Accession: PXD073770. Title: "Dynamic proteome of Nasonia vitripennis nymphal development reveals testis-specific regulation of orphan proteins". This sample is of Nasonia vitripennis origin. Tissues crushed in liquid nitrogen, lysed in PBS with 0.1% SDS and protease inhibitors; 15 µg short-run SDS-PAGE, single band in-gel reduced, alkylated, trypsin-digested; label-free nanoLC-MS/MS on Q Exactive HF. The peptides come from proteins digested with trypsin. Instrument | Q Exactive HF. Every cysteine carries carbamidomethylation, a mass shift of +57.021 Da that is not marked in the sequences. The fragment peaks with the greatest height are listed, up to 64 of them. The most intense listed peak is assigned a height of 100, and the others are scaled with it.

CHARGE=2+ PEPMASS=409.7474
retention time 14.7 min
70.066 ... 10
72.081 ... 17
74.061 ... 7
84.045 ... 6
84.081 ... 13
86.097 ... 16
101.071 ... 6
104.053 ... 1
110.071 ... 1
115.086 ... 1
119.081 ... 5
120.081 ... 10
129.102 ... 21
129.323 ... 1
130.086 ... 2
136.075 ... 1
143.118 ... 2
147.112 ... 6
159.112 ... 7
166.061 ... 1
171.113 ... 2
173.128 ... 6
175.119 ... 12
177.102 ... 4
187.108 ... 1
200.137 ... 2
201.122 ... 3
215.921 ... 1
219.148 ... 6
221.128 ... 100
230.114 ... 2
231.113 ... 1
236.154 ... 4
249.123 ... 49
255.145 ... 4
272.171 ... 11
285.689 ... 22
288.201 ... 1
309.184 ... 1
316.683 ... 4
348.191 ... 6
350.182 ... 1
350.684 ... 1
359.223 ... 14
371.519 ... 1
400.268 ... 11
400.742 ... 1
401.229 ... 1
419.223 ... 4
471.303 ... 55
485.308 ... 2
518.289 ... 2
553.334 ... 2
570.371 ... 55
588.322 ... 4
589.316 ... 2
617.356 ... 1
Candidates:
1. TFVAKPR [99%]
Modifications: none; Molecular formula: C38H63N11O9; Error: -0.9 ppm; Bond coverage: 6 of 6; Order not shown by the fragments: none
Fragment assignments: y1 +R 175.119 | y2 +P 272.171 | y3 +K 400.268 | y4 +A 471.303 | y4^2 236.154 | y5 +V 570.371 | y5^2 285.689 | y6^2 +F 359.223 | b2 +TF 249.123 | b3 +V 348.191 | b4 +A 419.223 | y2-NH3 255.145 | b2-H2O 231.113 | a1 74.061 | a2 221.128 | p-H2O^2 400.742 | int(VA-CO) 143.118 | int(VA) 171.113 | int(AK) 200.137 | P immonium 70.066 | V immonium 72.081 | K-NH3 immonium 84.081 | F immonium 120.081